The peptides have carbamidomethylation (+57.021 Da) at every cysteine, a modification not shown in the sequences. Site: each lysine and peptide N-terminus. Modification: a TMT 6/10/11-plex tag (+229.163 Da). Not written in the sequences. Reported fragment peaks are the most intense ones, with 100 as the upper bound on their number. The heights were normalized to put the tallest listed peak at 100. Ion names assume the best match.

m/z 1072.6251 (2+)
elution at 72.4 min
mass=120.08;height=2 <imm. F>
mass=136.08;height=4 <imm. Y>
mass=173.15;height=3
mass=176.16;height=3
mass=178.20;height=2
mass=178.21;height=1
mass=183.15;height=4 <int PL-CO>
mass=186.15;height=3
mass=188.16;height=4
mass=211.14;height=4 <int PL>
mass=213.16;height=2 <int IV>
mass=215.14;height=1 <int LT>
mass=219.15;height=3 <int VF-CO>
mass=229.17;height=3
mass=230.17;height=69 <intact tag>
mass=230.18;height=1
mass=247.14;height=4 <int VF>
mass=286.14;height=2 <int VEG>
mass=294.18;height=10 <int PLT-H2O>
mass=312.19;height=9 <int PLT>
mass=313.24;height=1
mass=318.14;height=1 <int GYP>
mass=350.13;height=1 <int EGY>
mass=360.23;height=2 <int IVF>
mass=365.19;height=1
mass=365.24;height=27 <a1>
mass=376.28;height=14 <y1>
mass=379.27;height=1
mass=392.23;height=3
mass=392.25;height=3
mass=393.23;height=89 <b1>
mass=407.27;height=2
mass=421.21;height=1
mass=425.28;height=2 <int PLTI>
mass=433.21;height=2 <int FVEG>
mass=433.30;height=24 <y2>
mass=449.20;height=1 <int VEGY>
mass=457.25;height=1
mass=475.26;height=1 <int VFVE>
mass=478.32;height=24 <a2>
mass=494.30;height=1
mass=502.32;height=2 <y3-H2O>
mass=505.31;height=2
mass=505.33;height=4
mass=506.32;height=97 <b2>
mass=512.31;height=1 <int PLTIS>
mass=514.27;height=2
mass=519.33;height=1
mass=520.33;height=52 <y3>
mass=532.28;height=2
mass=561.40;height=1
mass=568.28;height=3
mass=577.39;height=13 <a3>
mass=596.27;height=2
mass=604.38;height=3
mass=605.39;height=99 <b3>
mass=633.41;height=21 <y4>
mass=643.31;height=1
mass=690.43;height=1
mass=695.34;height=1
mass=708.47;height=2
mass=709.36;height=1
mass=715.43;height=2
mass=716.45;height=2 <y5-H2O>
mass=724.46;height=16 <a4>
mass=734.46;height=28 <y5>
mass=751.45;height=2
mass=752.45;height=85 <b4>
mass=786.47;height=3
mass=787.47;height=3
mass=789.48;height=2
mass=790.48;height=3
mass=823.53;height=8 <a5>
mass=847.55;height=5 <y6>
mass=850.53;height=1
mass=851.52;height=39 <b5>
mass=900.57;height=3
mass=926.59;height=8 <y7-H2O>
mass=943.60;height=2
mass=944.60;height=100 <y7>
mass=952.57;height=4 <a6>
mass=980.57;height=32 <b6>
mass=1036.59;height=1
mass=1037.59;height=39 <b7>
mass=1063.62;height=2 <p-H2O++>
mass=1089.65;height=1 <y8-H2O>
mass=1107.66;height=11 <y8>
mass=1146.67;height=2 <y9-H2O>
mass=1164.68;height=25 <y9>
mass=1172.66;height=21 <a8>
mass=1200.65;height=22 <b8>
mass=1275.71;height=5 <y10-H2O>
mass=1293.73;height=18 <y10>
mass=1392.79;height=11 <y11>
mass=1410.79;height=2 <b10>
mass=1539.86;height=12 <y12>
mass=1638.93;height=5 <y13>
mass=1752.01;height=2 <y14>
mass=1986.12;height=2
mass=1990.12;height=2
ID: YIVFVEGYPLTISGK
Reliability: near certain, 99%
Monoisotopic mass: 2143.2335 Da
Precursor mass error: +1.0 ppm
Matched intensity: 93%
Protein: Medium-chain acyl-CoA ligase ACSF2, mitochondrial (Acsf2, Q8VCW8)
Organism: Mus musculus
Precursor neutral mass: 2143.236 Da
Residues the ladder does not order: none

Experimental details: Biological source: Mus musculus. The sample: run type: fraction series; material: liver; genotype: Hlcs floxed; time: 24 h fasted; tmt mix: eGFP-injected control and iCre-injected Hlcs liver knockout; fraction: 12. Enzymatic digestion was performed using trypsin. Data were collected with HCD fragmentation on Orbitrap Fusion Lumos.